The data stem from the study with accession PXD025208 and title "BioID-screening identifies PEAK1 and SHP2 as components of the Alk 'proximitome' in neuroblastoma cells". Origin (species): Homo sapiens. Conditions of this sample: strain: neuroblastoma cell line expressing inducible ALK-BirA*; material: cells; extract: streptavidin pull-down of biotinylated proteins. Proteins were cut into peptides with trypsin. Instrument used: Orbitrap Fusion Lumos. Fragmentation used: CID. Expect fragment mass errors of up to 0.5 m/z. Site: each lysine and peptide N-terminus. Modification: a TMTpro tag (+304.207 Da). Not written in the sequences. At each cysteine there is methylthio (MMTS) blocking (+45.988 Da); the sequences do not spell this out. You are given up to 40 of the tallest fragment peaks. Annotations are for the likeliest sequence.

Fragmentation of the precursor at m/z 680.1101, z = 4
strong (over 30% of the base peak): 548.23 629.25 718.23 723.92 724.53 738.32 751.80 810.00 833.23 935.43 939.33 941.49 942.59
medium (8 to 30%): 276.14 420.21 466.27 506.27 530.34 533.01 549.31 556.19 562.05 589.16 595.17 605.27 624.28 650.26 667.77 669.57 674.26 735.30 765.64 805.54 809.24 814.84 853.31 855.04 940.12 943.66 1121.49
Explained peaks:
- y2 +TR, 276.14
- y4 +TE, 506.27
- y6 +ND, 735.30
- y8 +SL, 935.43
- y10 +SV, 1121.49
- y11(3+) +H, 420.21
- b2 +QD, 548.23
- b3 +G, 605.27
- b5 +PM, 833.23
- b9(3+), 533.01
- b10(3+) +S, 562.05
- b11(3+) +V, 595.17
- b12(3+) +S, 624.28
- b15(3+) +LND, 738.32
- b17(3+) +TE, 814.84
- b2-H2O, 530.34
- y6-NH3 or y17-H2O(3+), 718.23
- b2 13C, 549.31
Ranked matches: {"QDGPMPKPHSVSLNDTETR": 0.99}
Elemental formula: C103[13C]14H191N29[15N]4O38S
Calculated monoisotopic mass: 2716.4100 Da
Matched intensity: 43%
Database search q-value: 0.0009
Protein's organism: Homo sapiens
Residues the ladder does not order: Q1-D2, P4-M5, P6-P8, N14-D15, T16-E17, T18-R19